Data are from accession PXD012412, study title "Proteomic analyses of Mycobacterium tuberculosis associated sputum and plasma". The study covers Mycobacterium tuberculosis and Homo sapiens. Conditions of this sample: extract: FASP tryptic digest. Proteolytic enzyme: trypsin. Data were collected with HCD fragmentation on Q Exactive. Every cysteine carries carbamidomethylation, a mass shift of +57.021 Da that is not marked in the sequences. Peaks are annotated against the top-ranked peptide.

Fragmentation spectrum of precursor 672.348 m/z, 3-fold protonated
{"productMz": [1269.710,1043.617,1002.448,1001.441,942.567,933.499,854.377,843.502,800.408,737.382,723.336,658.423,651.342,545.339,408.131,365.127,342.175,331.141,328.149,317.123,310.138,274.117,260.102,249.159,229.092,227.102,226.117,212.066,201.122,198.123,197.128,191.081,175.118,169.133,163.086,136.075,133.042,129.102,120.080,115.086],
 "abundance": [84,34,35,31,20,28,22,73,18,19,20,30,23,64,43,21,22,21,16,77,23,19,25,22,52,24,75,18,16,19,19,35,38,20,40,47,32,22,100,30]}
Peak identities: [(120.080, "immonium F"), (133.042, "immonium C(cam)"), (163.086, "a1"), (175.118, "y1"), (191.081, "b1"), (198.123, "int PQ-CO"), (201.122, "int TV"), (226.117, "int PQ"), (227.102, "int PE"), (310.138, "int PET-H2O"), (328.149, "int PET"), (331.141, "int CGL"), (408.131, "b3"), (545.339, "y5"), (658.423, "y6"), (843.502, "y8"), (942.567, "y9"), (1043.617, "y10"), (1269.710, "y12")]
What it could be:
* [Carbamyl]-FCGLPQPETVGQLGTVLR | fairly high
PTMs: carbamylation on the N-terminus | Chemical formula: C88H143N25O27S | Cleavages seen: 9 of 17 | Source protein: Myeloperoxidase (MPO, P05164) | Protein's organism: Homo sapiens | Observed mass: 2014.022 Da